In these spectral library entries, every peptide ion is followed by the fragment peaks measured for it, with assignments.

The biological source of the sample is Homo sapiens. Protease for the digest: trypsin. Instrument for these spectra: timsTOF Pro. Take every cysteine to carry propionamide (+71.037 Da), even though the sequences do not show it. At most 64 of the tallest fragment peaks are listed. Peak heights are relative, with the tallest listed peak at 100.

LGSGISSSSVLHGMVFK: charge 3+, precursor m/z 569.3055
229.120	14	?
276.171	14	y2-H2O
283.110	10	?
294.182	42	y2
376.209	11	?
384.192	10	?
393.251	18	y3
400.257	21	?
412.190	11	?
413.185	17	?
421.192	11	?
429.254	10	?
439.692	11	?
453.205	18	?
466.765	10	?
470.185	10	?
473.219	11	?
479.239	11	?
525.610	16	?
531.170	10	?
532.299	18	?
538.282	25	?
549.302	66	?
552.793	17	y10++
558.602	13	?
581.310	48	y5
583.315	17	?
584.310	10	b7-H2O
587.799	10	y11-NH3++
596.320	14	y11++
621.827	12	?
625.302	11	?
639.832	72	y12++
644.342	12	?
657.363	10	?
670.353	17	?
698.349	10	?
699.354	10	?
700.370	15	?
715.370	10	?
718.373	100	y6
723.351	34	?
724.883	39	y14++
725.343	19	?
748.393	10	?
796.915	21	y16++
797.930	10	?
811.407	11	?
831.453	69	y7
832.445	11	?
847.449	12	a10
857.445	13	b10-H2O
875.449	10	b10
886.414	20	?
898.457	13	?
931.522	17	?
944.400	10	?
985.491	14	?
986.479	21	?
1017.557	32	y9
1037.457	21	?
1104.584	13	y10
1191.618	19	y11
1278.651	25	y12
How sure: high, 99%